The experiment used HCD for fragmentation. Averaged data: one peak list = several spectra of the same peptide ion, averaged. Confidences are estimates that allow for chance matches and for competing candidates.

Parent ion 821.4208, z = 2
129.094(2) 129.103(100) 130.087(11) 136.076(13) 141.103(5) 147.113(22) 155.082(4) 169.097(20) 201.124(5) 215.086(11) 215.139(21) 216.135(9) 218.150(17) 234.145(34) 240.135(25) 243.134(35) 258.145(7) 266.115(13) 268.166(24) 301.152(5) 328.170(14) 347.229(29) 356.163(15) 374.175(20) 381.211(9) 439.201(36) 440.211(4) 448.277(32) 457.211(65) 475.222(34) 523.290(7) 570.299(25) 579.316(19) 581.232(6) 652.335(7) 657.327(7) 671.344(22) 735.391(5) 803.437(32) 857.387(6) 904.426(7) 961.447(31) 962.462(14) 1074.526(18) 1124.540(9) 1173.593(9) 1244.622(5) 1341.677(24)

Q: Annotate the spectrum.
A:
mz,ion
147.113,y1
218.150,y2
381.211,y3
523.290,y5
652.335,y6
904.426,y8
961.447,y9
258.145,b2
129.103,y1-H2O
130.087,y1-NH3
201.124,y2-NH3
240.135,b2-H2O
1173.593,b11-NH3
1244.622,b12-NH3
136.076,imm Y
962.462,y9 13C

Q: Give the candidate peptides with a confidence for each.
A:
#1 EKPAVRGHDEAAYAK [firm, 99%]

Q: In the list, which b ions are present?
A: b2.

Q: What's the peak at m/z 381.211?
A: mz=381.211; ion=y3; description=the last 3 residues (YAK), charge 1+

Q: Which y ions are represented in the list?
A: y1, y2, y3, y5, y6, y8 and y9.